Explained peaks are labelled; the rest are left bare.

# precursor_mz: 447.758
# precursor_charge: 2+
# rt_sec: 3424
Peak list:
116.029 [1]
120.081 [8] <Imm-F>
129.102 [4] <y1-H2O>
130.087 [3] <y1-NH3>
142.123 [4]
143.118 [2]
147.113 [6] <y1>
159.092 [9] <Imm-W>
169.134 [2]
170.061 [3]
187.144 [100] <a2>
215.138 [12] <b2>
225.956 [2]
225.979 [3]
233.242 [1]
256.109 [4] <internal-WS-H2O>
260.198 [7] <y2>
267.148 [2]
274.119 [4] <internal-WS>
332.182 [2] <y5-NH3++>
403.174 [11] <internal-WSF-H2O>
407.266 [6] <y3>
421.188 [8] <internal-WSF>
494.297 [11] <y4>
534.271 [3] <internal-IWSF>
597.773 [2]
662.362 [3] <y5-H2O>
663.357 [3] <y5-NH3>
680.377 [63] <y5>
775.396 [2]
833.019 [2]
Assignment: TIWSFLK
Probability correct: 0.99
Modifications: none | Chemical formula: C45H67N9O10 | Theoretical neutral mass: 893.5011 Da | Bonds covered: 5 of 6 | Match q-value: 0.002 | Residues whose order the peaks leave open: T1-I2

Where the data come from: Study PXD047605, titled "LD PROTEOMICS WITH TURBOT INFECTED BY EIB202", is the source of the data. Sample origin: Scophthalmus maximus. Experimental condition: material: liver lipid droplets; time: 48 hours post-injection; treatment: PBS injection (control). For digestion, trypsin was used. Acquired on Q Exactive HF with HCD.